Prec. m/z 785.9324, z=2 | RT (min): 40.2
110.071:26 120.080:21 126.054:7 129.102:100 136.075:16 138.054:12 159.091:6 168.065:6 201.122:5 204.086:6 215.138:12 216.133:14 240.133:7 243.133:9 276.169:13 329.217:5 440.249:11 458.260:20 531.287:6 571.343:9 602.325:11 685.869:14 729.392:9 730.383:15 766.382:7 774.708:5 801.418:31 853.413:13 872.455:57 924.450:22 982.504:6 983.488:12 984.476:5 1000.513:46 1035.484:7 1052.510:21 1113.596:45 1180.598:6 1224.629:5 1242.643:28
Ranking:
#1 LSKELQAAQARLGAD 99%
Mods: none
Chemical formula: C66H115N21O23
Theoretical neutral mass: 1569.8475 Da
Precursor mass error: +1.8 ppm
Share of listed intensity explained: 52%
Cleavages seen: 10 of 14
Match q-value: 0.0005
From protein: Apolipoprotein E (APOE, P02649)
Measured neutral mass: 1569.850 Da
Order taken from the database: R11-D15
Annotation: {"y9": 872.455, "y10": 1000.513, "y11": 1113.596, "y8": 801.418, "y12": 1242.643, "b4": 458.260, "y7": 730.383, "y13²⁺": 685.869, "int SK": 216.133, "y10-NH3": 983.488, "y6": 602.325, "b4-H2O": 440.249, "b5": 571.343, "y14²⁺": 729.392, "y10-H2O": 982.504, "y5": 531.287, "b3": 329.217, "y12-H2O": 1224.629, "b2": 201.122}
Further peaks fit a co-eluting peptide: EIFKQASAFSRASQ, 2+, precursor 785.40. Ions: b2 243.133, y7 766.382, y8 853.413, y9 924.450, y10 1052.510, y11 1180.598

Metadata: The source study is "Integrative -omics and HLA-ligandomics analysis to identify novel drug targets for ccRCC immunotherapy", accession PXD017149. The sample was obtained from Homo sapiens. Recorded for this sample: material: tumor tissue; clinical group: clear cell renal cell carcinoma; extract: HLA class II peptides (Tü39 and L243 immunoprecipitation). Which protease was used? None; the peptides were measured undigested. Spectra from LTQ Orbitrap, fragmentation method HCD.